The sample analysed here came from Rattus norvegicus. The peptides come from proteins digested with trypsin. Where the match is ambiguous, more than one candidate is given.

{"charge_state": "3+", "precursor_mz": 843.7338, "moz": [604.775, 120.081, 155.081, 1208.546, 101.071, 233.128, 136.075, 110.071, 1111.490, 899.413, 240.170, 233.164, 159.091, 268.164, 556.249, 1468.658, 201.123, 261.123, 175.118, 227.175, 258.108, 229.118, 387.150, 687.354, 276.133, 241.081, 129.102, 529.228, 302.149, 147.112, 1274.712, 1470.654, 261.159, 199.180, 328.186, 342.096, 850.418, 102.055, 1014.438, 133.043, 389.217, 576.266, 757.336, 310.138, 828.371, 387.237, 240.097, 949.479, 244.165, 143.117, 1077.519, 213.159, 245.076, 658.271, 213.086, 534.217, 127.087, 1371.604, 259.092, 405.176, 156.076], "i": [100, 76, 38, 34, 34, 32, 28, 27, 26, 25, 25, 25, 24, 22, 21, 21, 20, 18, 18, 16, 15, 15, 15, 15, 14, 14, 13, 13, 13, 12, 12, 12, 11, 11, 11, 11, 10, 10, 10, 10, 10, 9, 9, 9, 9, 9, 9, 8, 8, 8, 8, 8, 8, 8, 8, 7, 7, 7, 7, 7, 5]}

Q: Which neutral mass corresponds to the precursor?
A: Computed: 2528.180 Da. Method: (m/z − 1.00728) × 3.

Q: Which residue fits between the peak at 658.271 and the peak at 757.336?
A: Subtraction gives 99.065, which matches the residue mass of valine (V) (99.068).

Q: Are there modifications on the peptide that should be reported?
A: Yes, carbamidomethylation on C19 and carbamidomethylation on H20.

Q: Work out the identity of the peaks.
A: imm(Q) at 101.07, imm(E) at 102.06, imm(H) at 110.07, imm(F) at 120.08, int PG-CO at 127.09, imm(C(cam)) at 133.04, imm(Y) at 136.08, int PG at 155.08, y1 at 175.12, int VE-CO at 201.12, int PD at 213.09, int VE at 229.12, int PY-CO at 233.13, a2 at 233.16, int QE-H2O at 240.10, int EE-H2O at 241.08, int QE at 258.11, int EE at 259.09, int PY at 261.12, b2 at 261.16, int PGI at 268.16, int FQ at 276.13, int FPG at 302.15, int PPD at 310.14, int QEE at 387.15, b3 at 389.22, int FQE at 405.18, y3 at 529.23, int FQEE at 534.22, y9^2 at 556.25, y10^2 at 604.78, y4 at 658.27, y5 at 757.34, y6 at 828.37, y7 at 899.41, y8 at 1014.44, y9 at 1111.49, y10 at 1208.55, y11 at 1371.60, y12 at 1468.66

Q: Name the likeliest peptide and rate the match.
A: LFQEEFPGIPYPPDAAVEC[Carbamidomethyl]H[Carbamidomethyl]R
Conf.: 90%